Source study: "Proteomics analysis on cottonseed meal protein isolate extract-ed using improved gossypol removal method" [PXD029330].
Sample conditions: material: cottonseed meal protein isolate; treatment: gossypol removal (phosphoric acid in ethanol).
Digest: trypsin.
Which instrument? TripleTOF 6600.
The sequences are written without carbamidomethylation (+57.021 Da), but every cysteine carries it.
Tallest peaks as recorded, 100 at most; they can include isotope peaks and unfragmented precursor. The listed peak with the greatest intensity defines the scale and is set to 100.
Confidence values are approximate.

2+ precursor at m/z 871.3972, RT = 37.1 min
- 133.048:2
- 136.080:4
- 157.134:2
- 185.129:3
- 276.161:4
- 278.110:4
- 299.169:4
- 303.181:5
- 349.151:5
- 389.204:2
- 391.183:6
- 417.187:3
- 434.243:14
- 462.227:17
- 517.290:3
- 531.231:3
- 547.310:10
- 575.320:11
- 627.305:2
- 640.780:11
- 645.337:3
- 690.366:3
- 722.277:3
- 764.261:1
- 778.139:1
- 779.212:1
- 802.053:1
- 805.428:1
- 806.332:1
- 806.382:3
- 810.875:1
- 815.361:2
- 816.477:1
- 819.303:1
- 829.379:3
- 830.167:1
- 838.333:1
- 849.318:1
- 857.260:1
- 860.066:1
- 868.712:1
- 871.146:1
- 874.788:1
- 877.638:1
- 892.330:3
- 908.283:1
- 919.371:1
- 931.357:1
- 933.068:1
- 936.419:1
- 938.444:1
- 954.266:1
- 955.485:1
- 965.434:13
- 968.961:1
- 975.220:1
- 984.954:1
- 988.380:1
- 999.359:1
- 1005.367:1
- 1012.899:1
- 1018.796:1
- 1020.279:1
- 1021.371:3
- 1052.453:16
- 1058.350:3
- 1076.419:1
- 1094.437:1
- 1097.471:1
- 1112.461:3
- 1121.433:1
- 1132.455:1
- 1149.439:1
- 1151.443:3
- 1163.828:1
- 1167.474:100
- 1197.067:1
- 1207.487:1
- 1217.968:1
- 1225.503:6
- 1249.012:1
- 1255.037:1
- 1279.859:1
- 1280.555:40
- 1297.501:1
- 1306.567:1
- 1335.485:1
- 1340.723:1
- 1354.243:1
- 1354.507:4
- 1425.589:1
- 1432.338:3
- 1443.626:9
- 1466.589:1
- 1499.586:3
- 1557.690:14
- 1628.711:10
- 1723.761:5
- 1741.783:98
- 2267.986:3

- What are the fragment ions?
  276.161 y2 +EK, 517.290 y4 +QL, 965.434 y7 +CCQ, 1052.453 y8 +S, 1167.474 y9 +D, 1280.555 y10 +I, 640.780 y10++, 1443.626 y11 +Y, 1557.690 y13 +GG, 1628.711 y14 +A, 185.129 b2 +IA, 299.169 b4 +GG, 462.227 b5 +Y, 575.320 b6 +I, 1225.503 b11, 1425.589 y11-H2O, 806.332 y14-NH3++, 1207.487 b11-H2O, 157.134 a2, 434.243 a5, 1741.783 parent, 349.151 int(AGGY)

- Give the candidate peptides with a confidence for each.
  IAGGYIDSCCQQLEK, very high, 99%

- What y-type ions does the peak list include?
  y2, y4, y7, y8, y9, y10, y11, y13 and y14.

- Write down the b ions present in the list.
  b2, b4, b5, b6 and b11.

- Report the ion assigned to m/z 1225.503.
  The ion b11 gives the peak at m/z 1225.503; it corresponds to the first 11 residues (IAGGYIDSCCQ), charge 1+.

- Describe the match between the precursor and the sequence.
  The error is -0.7 ppm, given a calculated m/z of 871.3978.